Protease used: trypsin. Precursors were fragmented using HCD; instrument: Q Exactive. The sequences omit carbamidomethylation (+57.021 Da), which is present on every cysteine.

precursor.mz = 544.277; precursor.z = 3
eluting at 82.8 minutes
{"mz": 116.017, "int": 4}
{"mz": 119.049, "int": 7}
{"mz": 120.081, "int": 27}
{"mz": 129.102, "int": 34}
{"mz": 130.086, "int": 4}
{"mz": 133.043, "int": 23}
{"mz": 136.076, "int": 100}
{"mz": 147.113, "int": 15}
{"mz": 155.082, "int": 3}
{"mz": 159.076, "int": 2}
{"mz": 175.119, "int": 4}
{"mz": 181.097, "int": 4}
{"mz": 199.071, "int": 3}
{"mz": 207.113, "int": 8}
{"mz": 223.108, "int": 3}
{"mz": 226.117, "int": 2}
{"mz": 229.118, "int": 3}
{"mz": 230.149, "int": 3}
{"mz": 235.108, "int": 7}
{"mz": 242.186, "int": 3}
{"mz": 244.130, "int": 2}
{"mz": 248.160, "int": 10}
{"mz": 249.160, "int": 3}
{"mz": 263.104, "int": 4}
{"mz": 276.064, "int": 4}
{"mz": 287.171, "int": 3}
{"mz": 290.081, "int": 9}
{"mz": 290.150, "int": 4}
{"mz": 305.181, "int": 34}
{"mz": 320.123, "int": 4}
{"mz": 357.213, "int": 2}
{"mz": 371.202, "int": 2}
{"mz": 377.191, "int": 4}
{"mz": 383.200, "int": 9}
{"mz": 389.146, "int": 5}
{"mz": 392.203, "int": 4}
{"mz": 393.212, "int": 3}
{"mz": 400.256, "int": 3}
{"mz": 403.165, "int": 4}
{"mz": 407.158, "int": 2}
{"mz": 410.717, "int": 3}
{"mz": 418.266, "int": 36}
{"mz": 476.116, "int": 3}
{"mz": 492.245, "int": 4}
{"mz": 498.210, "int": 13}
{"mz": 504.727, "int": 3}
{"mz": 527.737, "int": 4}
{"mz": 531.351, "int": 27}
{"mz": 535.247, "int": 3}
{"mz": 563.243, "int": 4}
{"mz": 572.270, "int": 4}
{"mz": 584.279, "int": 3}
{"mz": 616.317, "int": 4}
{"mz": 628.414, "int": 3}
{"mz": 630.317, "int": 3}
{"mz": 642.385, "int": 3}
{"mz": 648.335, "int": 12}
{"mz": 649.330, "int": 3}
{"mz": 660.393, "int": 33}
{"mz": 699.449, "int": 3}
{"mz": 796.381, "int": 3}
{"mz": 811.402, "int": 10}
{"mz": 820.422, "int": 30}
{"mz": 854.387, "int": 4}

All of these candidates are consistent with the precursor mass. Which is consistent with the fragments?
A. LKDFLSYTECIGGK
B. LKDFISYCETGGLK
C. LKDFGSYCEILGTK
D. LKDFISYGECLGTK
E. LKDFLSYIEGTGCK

Option C, LKDFGSYCEILGTK. b and y ion matches: 3 for A, 3 for B, 13 for C, 6 for D and 3 for E.

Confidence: 99%
Ions assigned:
120.081	immonium F
129.102	y1-H2O
130.086	y1-NH3
133.043	immonium C(cam)
136.076	immonium Y
147.113	y1
159.076	int(GT)
230.149	y2-H2O
235.108	int(DF-CO)
242.186	b2
244.130	b4-NH3++
248.160	y2
263.104	int(DF)
287.171	y3-H2O
290.081	int(CE)
305.181	y3
320.123	int(DFG)
357.213	b3
400.256	y4-H2O
403.165	int(CEI)
407.158	int(DFGS)
410.717	y7++
418.266	y4
492.245	y8++
531.351	y5
642.385	y6-H2O
648.335	b6
660.393	y6
811.402	b7
820.422	y7